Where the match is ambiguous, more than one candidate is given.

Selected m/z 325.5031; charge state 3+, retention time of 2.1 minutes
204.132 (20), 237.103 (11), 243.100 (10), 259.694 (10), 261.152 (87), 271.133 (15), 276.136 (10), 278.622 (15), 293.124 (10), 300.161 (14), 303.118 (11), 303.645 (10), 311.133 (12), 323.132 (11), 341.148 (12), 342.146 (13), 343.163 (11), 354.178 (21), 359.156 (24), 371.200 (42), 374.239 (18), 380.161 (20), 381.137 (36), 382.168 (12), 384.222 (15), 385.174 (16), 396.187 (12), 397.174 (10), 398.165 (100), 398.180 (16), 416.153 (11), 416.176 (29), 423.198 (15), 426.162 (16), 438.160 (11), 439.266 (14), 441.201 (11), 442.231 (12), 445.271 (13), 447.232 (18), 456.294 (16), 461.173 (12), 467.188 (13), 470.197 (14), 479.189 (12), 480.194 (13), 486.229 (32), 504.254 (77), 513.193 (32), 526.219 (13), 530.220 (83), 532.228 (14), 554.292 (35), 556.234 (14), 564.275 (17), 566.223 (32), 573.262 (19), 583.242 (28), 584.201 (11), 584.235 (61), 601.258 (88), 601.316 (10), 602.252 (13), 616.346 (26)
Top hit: DDKGNAIGGK - high, 99%
Chemical formula: C39H67N13O16; Monoisotopic mass: 973.4829 Da; Precursor error: +4.7 ppm; Explained intensity: 48%; Bond coverage: 6 of 9; Protein: Aldo-keto reductase family 1 member B10 (AKR1B10, O60218); Taxon: Homo sapiens; Neutral mass: 973.487 Da; Order taken from the database: D1-K3, G9-K10
Assignments: [(204.132, "y2"), (261.152, "y3"), (374.239, "y4"), (445.271, "y5"), (616.346, "y7"), (359.156, "b3"), (416.176, "b4"), (530.220, "b5"), (601.258, "b6"), (300.161, "y7-NH3²⁺"), (341.148, "b3-H2O"), (398.165, "b4-H2O"), (513.193, "b5-NH3"), (583.242, "b6-H2O"), (584.235, "b6-NH3"), (573.262, "a6"), (371.200, "int(KGNA)")]

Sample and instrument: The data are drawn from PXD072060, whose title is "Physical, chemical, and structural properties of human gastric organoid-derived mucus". The study covers Homo sapiens and Sus scrofa domesticus. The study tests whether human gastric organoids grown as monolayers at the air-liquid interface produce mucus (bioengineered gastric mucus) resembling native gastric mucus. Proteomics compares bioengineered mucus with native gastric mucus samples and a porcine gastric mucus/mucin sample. Peptides were produced with trypsin as the protease. Note that the instrument was Bruker Daltonics timsTOF series.